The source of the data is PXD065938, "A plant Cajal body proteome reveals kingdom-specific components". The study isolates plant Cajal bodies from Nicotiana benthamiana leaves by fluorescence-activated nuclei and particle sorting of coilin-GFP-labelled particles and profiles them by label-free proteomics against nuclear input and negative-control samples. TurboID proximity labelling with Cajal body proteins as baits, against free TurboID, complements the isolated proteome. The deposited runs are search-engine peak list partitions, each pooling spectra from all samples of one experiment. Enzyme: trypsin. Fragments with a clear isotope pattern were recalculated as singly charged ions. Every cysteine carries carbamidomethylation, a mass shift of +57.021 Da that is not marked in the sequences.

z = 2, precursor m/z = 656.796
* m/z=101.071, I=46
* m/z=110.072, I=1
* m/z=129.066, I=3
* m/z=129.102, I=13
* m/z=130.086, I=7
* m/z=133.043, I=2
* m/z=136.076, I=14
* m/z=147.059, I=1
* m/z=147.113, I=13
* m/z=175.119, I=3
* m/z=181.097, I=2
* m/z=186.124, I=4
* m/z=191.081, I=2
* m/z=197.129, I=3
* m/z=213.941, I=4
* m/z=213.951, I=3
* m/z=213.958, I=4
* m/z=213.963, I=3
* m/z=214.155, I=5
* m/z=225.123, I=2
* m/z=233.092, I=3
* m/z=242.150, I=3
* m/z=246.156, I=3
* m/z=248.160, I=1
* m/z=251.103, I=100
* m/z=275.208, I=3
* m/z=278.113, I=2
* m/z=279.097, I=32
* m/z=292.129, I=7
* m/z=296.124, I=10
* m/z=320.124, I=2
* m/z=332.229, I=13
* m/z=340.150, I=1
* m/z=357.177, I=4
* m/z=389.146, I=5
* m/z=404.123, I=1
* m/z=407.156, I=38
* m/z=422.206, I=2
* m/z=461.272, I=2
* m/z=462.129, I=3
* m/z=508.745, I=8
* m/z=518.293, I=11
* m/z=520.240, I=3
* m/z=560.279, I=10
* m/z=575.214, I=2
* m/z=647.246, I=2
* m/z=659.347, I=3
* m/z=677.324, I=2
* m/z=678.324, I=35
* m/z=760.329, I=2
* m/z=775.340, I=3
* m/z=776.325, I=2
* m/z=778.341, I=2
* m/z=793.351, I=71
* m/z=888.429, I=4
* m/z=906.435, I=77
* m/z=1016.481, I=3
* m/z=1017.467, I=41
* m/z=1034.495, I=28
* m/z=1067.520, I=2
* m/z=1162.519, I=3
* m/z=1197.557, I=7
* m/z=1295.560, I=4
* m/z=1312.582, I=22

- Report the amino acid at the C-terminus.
  Lysine [K].

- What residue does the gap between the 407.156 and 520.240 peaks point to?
  A gap of 113.084 fits leucine or isoleucine (L/I), residue mass 113.084.

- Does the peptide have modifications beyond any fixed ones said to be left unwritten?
  No reportable modification.

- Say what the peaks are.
  147.113 y1 +K
275.208 y2 +K
332.229 y3 +G
461.272 y4 +E
518.293 y5 +G
678.324 y6 +C
793.351 y7 +D
906.435 y8 +I
1034.495 y9 +Q
1197.557 y10 +Y
279.097 b2 +DY
407.156 b3 +Q
520.240 b4 +I
129.102 y1-18
130.086 y1-17
775.340 y7-18
776.325 y7-17
888.429 y8-18
1016.481 y9-18
1017.467 y9-17
508.745 y9-18^2
389.146 b3-18
251.103 a2
1312.582 prec
186.124 int(GK)
214.155 int(QI-28)
242.150 int(QI)
292.129 int(YQ)
357.177 int(QID)
404.123 int(CGEG)
462.129 int(DCGE)
101.071 immonium Q
133.043 immonium C(cam)
136.076 immonium Y

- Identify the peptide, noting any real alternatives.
  DYQIDCGEGKK - 99%

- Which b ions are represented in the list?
  b2, b3 and b4.

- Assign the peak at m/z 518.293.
  The ion y5 gives the peak at m/z 518.293; it corresponds to the last 5 residues (GEGKK), charge 1+.

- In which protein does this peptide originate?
  Poly(U)-specific endoribonuclease-B (LOC104225777, A0A1U7WBC2, Nicotiana sylvestris), residues 183 to 193; number of other genes with the same peptide: 2.

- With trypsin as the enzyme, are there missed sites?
  Count: 1. Location: after K10.